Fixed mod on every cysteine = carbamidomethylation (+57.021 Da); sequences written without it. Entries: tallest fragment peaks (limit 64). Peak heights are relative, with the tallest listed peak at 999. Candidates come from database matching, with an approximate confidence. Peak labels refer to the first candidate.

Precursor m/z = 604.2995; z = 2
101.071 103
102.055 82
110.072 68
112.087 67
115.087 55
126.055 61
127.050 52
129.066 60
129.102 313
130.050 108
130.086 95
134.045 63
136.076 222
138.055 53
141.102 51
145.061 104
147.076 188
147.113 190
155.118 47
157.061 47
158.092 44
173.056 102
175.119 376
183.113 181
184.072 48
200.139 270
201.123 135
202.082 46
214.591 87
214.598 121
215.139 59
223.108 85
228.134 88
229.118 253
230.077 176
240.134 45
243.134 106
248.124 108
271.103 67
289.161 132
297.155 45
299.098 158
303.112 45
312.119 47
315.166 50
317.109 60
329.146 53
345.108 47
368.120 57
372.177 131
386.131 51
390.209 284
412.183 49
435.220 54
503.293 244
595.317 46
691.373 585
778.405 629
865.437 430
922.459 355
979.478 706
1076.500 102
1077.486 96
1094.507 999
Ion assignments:
175.119	y1 +R
289.161	y2 +N
390.209	y3 +T
503.293	y4 +L
691.373	y6 +ST
778.405	y7 +S
865.437	y8 +S
922.459	y9 +G
979.478	y10 +G
1094.507	y11 +D
229.118	b2 +LD
158.092	y1-NH3
1076.500	y11-H2O
1077.486	y11-NH3
412.183	b5-H2O
201.123	a2
127.050	int GS-H2O
145.061	int GS
173.056	int DG
184.072	int GGS-H2O
202.082	int GGS
215.139	int TL
230.077	int DGG
317.109	int DGGS
112.087	immonium R-NH3
Best hit: LDGGSSSTLTNR, 99%
Molecular formula: C47H82N16O21
Intensity explained: 62%
Cleavages seen: 10 of 11
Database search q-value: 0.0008
Source protein: Peptide-N4-(N-acetyl-beta- glucosaminyl)asparagine amidase A-like (LOC104220039, A0A1U7W3D8)
Location: 502-513
Observed mass: 1206.584 Da
Order taken from the database: S7-T8

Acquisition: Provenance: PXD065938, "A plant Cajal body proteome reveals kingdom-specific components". The sample comes from Nicotiana benthamiana. Conditions of this sample: material: leaf; extract: streptavidin-enriched biotinylated proteins; treatment: biotin labelling; method: Q Exactive HF, top7; pooled peak list. For digestion, trypsin was used. Where isotope peaks gave a fragment's charge, it was converted to its singly charged m/z.